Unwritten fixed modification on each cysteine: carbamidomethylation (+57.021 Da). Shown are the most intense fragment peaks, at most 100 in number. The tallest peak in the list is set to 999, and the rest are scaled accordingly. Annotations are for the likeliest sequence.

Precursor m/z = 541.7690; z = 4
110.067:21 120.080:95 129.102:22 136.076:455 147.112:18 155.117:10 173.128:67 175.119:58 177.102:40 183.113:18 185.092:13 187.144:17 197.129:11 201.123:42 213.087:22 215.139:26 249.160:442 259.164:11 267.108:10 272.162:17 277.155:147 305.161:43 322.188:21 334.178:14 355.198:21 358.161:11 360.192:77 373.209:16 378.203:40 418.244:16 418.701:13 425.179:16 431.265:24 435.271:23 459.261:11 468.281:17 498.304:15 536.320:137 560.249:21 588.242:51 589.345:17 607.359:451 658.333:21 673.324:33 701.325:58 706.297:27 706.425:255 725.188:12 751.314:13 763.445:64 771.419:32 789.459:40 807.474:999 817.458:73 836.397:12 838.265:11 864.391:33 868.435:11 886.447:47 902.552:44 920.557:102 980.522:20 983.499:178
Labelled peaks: immonium Y at 136.076; y8 at 983.499; immonium F at 120.080; b6 at 701.325; b5 at 588.242; y7 at 886.447; b17 3+ at 673.324; b7 at 864.391; y6 at 771.419; y1-H2O at 129.102; y5 at 658.333; a5 at 560.249; y1 at 147.112; b4 at 425.179; y4 at 498.304; internal YIG at 334.178; a7 at 836.397; y7-H2O at 868.435
Plausible peptides:
1) GTEHYIYIGFPDLCHTLK (prob. 0.99)
Monoisotopic mass: 2163.0459 Da | Explained intensity: 24% | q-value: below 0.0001 | Stretches of unproven order: G1-H4, I8-F10, H15-L17
Looks chimeric with: YLTVATIFR [z=2] - y1 at 175.119; b2 at 277.155; y2 at 322.188; b3 at 378.203; y3 at 435.271; y4 at 536.320; y5 at 607.359; y6 at 706.425; y7 at 807.474; y8 at 920.557

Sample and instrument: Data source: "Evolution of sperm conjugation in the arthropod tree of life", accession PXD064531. The sample: organism: Cuerna striata; material: spermatostyles (pooled from several males); extract: SDS-PAGE gel slice, in-gel tryptic digest; fraction: gel slice 2. The protease used was trypsin. Measurements were performed with Orbitrap Fusion Lumos as the instrument.